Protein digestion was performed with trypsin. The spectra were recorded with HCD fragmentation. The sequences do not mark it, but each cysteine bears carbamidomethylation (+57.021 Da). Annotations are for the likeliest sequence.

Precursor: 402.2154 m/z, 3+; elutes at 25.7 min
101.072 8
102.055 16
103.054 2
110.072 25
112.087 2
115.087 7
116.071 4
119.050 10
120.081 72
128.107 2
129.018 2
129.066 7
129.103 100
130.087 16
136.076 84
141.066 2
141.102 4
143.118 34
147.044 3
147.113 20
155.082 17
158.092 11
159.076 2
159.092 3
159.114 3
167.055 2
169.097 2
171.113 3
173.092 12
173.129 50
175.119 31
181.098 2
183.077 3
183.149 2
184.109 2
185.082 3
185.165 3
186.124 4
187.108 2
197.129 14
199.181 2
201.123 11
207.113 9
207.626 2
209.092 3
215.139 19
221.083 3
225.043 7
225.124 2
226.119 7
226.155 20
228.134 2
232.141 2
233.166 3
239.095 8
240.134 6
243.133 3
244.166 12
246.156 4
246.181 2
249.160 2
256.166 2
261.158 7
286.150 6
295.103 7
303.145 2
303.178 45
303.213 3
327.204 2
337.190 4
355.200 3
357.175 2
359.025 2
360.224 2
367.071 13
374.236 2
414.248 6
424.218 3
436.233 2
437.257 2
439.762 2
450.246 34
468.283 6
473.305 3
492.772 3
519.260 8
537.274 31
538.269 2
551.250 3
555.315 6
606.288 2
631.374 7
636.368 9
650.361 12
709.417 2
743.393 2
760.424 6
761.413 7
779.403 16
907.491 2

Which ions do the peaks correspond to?
175.12: y1 +R, 246.16: y2 +A, 303.18: y3 +G, 450.25: y4 +F, 537.27: y5 +S, 650.36: y6 +L, 779.40: y7 +E, 907.49: y8 +K, 158.09: y1-NH3, 286.15: y3-NH3, 183.08: b2-H2O, 102.06: a1, 173.09: a2, 355.20: PKE internal, 468.28: PKEL internal, 555.32: PKELS internal, 112.09: imm. R-NH3, 120.08: imm. F

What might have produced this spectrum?
EAPKELSFGAR (firm, 99%)

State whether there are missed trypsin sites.
1, located after K4.

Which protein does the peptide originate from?
Uridine 5'-monophosphate synthase (UMPS, P11172), residues 220 to 230.